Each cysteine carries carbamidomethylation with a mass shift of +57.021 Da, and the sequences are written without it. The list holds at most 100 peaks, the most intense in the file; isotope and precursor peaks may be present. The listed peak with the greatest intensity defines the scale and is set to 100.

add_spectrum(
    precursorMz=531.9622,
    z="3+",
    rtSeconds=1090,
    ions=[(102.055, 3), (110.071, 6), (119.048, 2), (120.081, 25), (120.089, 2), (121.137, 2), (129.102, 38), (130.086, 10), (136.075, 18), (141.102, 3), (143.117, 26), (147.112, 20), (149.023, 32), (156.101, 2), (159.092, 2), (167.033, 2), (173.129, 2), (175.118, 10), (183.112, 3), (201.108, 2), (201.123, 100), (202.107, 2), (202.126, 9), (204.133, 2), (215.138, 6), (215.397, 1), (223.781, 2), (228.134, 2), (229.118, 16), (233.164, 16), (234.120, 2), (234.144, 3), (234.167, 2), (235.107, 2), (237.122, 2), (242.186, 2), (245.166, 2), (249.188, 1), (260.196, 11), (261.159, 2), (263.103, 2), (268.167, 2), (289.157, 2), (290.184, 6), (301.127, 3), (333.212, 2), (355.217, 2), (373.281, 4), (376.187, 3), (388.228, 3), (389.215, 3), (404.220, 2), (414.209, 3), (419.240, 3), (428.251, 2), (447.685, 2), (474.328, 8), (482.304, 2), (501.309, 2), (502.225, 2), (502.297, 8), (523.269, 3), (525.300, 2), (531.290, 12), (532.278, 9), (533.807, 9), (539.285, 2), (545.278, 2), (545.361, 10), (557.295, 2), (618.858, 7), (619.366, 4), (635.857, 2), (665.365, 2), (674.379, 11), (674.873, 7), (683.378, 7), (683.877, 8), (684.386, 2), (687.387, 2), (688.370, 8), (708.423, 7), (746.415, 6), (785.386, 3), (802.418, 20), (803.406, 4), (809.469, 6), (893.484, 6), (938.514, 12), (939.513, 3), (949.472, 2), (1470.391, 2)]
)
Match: DLEGLKETYATLLK 0.99
Modified residues: none; Bonds covered: 11 of 13; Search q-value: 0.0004; Organism: Dictyostelium discoideum; Measured neutral mass: 1592.865 Da
Fragment matches: 147.112: y1 +K; 260.196: y2 +L; 373.281: y3 +L; 474.328: y4 +T; 545.361: y5 +A; 708.423: y6 +Y; 809.469: y7 +T; 938.514: y8 +E; 533.807: y9++ +K; 618.858: y11++ +GL; 683.378: y12++ +E; 229.118: b2 +DL; 785.386: b7; 129.102: y1-H2O; 130.086: y1-NH3; 242.186: y2-H2O; 525.300: y9-NH3++; 674.379: y12-H2O++; 201.123: a2; 215.138: TL internal; 235.107: YA internal; 102.055: immonium E; 136.075: immonium Y; 202.126: a2 isotope; 683.877: y12++ isotope; 939.513: y8 isotope

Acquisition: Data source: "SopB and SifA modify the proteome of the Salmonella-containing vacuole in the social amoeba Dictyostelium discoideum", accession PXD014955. Species listed for the study: Dictyostelium discoideum and Salmonella enterica subsp. enterica serovar Typhimurium str. 14028S. Conditions of this sample: fraction: gel slice 3. enzyme=trypsin. Recorded with HCD fragmentation (instrument: Q Exactive).